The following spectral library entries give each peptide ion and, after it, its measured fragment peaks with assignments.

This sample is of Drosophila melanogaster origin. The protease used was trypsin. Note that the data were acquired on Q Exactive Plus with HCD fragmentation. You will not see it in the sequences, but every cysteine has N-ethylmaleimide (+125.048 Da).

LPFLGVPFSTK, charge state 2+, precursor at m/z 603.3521
[
84.045|42
84.082|61 "immonium K-NH3"
86.097|754 "immonium L/I"
102.056|39
110.072|70
112.113|61
120.081|455 "immonium F"
126.055|39
128.107|65
129.103|110 "y1-H2O"
130.086|43 "y1-NH3"
136.076|101
137.117|39
146.097|52
147.113|91 "y1"
173.129|88
175.119|35
183.149|439 "a2"
185.128|71
185.165|42
191.118|34
197.128|39 "int. VP"
200.140|42
201.124|89
211.144|477 "b2"
217.134|311 "int. PF-CO"
219.113|35
227.176|61
228.135|41
233.165|134 "int. FL-CO"
245.129|468 "int. PF"
248.161|54 "y2"
259.181|138
261.160|64 "int. FL"
275.176|92
287.176|70
318.182|36 "int. FLG"
335.193|72 "y3"
358.213|469 "b3"
410.202|79
415.235|83 "int. PFLG"
443.302|91 "a4"
471.297|101 "b4"
486.309|47
514.304|102 "int. PFLGV"
526.268|35
546.809|999 "y10(2+)"
561.303|39 "y5-H2O"
579.314|672 "y5"
599.393|36 "a6"
627.387|77 "b6"
678.383|88 "y6"
686.458|34
729.370|35
735.404|786 "y7"
744.464|34
757.493|48
789.410|44
848.488|588 "y8"
891.498|35
901.497|52
918.454|80
995.557|510 "y9"
1092.612|88 "y10"
]
Conf.: 0.99